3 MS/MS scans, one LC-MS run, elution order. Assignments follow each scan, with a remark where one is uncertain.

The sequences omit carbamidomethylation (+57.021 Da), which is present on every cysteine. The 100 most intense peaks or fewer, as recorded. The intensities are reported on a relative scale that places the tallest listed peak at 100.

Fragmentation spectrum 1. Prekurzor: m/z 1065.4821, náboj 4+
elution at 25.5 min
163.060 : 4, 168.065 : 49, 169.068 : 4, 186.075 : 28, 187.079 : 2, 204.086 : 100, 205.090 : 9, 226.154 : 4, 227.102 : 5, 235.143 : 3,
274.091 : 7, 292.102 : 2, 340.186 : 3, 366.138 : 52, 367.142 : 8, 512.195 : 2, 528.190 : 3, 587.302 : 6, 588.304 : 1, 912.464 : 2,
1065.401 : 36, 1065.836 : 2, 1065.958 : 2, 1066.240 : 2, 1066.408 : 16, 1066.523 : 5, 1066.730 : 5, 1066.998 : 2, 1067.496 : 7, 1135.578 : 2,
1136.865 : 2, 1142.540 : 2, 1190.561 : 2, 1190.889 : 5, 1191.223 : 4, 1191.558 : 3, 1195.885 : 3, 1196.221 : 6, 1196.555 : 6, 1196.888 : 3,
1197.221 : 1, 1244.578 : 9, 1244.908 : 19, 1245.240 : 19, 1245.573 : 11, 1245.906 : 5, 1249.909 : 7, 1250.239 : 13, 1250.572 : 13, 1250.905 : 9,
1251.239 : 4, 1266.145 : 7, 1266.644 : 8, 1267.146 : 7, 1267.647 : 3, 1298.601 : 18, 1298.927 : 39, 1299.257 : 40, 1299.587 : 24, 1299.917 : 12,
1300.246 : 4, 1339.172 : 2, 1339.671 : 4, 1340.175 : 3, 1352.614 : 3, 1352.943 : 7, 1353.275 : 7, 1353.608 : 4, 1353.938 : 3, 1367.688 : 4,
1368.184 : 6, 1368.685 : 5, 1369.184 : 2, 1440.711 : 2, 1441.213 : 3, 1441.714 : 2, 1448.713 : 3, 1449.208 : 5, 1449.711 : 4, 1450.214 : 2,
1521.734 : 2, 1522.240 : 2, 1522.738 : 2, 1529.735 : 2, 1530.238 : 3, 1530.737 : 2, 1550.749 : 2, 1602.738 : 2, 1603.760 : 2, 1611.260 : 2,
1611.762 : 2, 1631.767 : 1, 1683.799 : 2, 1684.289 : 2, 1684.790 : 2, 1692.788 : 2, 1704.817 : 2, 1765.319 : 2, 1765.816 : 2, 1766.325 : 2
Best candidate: not identified
Precursor neutral mass: 4257.899 Da

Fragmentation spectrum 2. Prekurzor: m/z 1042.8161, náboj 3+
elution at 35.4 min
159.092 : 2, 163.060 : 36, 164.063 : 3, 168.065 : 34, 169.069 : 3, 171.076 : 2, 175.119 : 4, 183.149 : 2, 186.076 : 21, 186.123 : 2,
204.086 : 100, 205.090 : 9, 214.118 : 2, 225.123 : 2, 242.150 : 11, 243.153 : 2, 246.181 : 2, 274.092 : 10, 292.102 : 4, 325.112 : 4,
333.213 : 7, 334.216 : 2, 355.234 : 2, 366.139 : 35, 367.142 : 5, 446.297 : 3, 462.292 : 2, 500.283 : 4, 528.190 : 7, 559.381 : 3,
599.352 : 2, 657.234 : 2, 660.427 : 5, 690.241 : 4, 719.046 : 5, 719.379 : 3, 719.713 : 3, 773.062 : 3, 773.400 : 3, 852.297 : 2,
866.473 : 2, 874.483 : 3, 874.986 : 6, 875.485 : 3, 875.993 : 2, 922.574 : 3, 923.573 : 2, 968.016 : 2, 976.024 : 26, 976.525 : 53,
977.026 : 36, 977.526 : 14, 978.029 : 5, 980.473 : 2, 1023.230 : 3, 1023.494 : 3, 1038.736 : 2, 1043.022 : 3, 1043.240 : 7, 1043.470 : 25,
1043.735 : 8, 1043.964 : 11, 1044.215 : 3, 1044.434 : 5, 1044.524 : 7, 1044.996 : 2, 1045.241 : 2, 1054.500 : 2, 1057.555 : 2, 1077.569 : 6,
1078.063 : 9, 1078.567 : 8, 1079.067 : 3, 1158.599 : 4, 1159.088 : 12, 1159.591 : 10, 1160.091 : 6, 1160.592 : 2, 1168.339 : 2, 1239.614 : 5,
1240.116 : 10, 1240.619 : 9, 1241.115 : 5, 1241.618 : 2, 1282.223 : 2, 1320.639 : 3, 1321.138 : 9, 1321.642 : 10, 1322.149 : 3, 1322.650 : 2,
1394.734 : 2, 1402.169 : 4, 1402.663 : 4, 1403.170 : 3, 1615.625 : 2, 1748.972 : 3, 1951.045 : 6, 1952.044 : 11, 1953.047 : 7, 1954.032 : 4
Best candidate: LQLSNGNM[Oxidation]TLTLLSVK with an N-glycan of about 1378 Da, composition not settled - 90%
Precursor neutral mass: 3125.426 Da
Interpreted peaks: {"246.181": "y2", "333.213": "y3", "446.297": "y4", "559.381": "y5", "660.427": "y6", "242.150": "b2", "355.234": "b3", "225.123": "b2-NH3", "168.065": "oxonium HexNAc-2H2O", "186.076": "oxonium HexNAc-H2O", "204.086": "oxonium HexNAc", "366.139": "oxonium HexHexNAc", "528.190": "oxonium Hex2HexNAc", "874.483": "Y0++", "976.024": "Y1++", "1077.569": "Y2++", "1158.599": "Y3++", "1239.614": "Y4++", "1320.639": "Y5++", "1951.045": "Y1", "169.069": "oxonium HexNAc-2H2O isotope", "205.090": "oxonium HexNAc isotope", "243.153": "b2 isotope", "334.216": "y3 isotope", "367.142": "oxonium HexHexNAc isotope", "874.986": "Y0++ isotope", "875.485": "Y0++ 2nd isotope", "875.993": "Y0++ 3rd isotope", "976.525": "Y1++ isotope", "977.026": "Y1++ 2nd isotope", "977.526": "Y1++ 3rd isotope", "1078.063": "Y2++ isotope", "1078.567": "Y2++ 2nd isotope", "1079.067": "Y2++ 3rd isotope", "1240.116": "Y4++ isotope", "1240.619": "Y4++ 2nd isotope", "1241.115": "Y4++ 3rd isotope", "1321.138": "Y5++ isotope", "1321.642": "Y5++ 2nd isotope", "1322.149": "Y5++ 3rd isotope", "1952.044": "Y1 isotope", "1953.047": "Y1 2nd isotope"}

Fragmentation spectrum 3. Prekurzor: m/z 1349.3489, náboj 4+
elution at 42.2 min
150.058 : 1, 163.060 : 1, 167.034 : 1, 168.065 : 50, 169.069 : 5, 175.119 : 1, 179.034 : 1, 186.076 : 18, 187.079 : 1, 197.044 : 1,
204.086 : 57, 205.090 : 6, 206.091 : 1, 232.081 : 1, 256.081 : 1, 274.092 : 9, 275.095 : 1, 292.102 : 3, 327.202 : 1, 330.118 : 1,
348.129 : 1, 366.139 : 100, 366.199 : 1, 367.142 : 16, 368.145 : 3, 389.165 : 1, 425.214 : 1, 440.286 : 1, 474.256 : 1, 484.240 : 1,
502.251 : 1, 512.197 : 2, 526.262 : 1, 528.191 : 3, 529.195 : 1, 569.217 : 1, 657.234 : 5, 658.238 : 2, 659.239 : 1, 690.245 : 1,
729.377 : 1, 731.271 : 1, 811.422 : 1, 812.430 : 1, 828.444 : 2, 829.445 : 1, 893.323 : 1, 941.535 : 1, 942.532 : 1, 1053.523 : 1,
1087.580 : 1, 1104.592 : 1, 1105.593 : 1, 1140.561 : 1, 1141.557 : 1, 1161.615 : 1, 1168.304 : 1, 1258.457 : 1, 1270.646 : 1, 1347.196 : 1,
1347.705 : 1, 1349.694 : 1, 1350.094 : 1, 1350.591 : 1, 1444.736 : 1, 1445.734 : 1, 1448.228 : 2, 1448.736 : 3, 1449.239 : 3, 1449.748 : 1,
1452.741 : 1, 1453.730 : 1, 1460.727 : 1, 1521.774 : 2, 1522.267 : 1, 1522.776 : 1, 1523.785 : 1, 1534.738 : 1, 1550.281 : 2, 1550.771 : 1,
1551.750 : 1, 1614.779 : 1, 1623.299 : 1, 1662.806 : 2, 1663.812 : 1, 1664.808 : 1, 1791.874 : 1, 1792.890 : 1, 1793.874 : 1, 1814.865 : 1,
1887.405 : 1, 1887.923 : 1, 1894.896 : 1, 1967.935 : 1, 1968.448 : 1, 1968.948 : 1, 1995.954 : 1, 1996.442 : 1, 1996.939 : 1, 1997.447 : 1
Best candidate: unassigned
Precursor neutral mass: 5393.366 Da

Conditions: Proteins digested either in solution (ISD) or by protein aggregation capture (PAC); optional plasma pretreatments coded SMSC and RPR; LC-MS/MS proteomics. Peptides were produced with trypsin as the protease. Fragmentation | HCD.